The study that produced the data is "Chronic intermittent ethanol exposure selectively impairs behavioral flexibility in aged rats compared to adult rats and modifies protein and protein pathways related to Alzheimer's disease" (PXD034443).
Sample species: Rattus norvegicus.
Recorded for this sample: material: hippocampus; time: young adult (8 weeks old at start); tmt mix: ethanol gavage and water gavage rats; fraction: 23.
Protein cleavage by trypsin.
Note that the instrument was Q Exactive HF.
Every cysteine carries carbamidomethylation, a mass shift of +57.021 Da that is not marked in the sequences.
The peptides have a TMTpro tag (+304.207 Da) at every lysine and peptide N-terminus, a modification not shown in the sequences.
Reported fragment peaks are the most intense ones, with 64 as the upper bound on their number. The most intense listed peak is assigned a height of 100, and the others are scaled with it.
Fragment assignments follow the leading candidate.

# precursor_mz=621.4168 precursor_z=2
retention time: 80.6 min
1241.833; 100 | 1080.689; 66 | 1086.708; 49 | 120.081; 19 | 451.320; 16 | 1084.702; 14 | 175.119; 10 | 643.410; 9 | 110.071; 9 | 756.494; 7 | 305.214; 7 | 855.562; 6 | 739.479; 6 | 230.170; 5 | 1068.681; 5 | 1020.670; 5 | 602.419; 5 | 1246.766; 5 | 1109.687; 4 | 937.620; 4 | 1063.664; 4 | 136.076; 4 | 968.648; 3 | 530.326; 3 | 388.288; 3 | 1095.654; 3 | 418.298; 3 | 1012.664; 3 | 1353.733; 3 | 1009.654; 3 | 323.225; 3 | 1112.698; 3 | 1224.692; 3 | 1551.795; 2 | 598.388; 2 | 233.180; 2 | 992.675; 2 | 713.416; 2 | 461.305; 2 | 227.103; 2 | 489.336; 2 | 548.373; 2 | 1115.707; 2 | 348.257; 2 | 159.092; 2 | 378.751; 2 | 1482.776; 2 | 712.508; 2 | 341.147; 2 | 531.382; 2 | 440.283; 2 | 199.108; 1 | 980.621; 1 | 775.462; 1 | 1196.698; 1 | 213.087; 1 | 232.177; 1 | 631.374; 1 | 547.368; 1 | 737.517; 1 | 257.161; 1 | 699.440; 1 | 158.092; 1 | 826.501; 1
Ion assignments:
* 1241.833 = precursor
* 175.119 = y(1)
* 643.410 = b(3)
* 756.494 = b(4)
* 305.214 = whole tag
* 855.562 = b(5)
* 968.648 = b(6)
* 530.326 = b(2)
* 712.508 = y(6)
* 257.161 = y(2)-NH3
* 158.092 = y(1)-NH3
Possible identities:
#1 PQLLVLVR | moderate
Precursor neutral mass: 1240.819 Da